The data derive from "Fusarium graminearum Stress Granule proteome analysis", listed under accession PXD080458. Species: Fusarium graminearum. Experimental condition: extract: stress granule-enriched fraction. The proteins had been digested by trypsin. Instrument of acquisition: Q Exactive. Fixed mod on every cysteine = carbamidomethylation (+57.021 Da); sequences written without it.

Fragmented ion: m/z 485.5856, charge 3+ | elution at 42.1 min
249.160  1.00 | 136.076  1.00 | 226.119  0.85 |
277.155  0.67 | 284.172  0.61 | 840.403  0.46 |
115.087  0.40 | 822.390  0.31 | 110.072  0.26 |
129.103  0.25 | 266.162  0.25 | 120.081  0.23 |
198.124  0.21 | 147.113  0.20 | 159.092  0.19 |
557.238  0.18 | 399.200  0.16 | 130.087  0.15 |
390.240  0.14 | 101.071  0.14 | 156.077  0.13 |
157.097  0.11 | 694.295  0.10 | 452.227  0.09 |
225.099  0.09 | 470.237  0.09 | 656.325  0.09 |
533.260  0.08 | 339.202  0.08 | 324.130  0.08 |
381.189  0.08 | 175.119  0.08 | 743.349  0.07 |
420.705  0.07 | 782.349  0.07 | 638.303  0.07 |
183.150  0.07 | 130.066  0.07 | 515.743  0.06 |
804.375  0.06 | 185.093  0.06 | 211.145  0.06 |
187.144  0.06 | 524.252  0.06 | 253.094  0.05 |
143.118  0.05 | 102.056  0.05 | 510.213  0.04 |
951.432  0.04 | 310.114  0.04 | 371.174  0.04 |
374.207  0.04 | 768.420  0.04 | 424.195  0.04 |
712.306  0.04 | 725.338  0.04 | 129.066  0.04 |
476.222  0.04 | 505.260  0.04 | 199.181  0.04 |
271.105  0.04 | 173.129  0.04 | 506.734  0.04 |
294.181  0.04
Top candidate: IYIPQPSWAN(deam)HK
Estimated confidence: almost certain, 99%
Competing matches: none found
Formula: C69H99N17O18
Intensity explained: 82%
Bond coverage: 8 of 11
Protein's organism: Gibberella zeae
Stretches of unproven order: I1-Y2, P4-Q5, S7-W8
Explained peaks:
* 147.11 = y1
* 284.17 = y2
* 399.20 = y3
* 470.24 = y4
* 743.35 = y6
* 840.40 = y7
* 420.71 = y7²⁺
* 533.26 = y9²⁺
* 277.16 = b2
* 390.24 = b3
* 129.10 = y1-H2O
* 130.09 = y1-NH3
* 266.16 = y2-H2O
* 381.19 = y3-H2O
* 452.23 = y4-H2O
* 725.34 = y6-H2O
* 822.39 = y7-H2O
* 951.43 = y8-NH3
* 476.22 = y8-NH3²⁺
* 524.25 = y9-H2O²⁺
* 249.16 = a2
* 157.10 = int(PS-CO)
* 183.15 = int(IP-CO)
* 185.09 = int(PS)
* 198.12 = int(PQ-CO)
* 211.15 = int(IP)
* 225.10 = int(N(deam)H-CO)
* 226.12 = int(PQ)
* 253.09 = int(N(deam)H)
* 324.13 = int(AN(deam)H)
* 339.20 = int(IPQ)
* 371.17 = int(PSW)
* 374.21 = int(YIP)
* 510.21 = int(WAN(deam)H)
* 557.24 = int(PSWAN(deam))
* 694.30 = int(PSWAN(deam)H)
* 101.07 = Imm-Q
* 110.07 = Imm-H
* 136.08 = Imm-Y
* 159.09 = Imm-W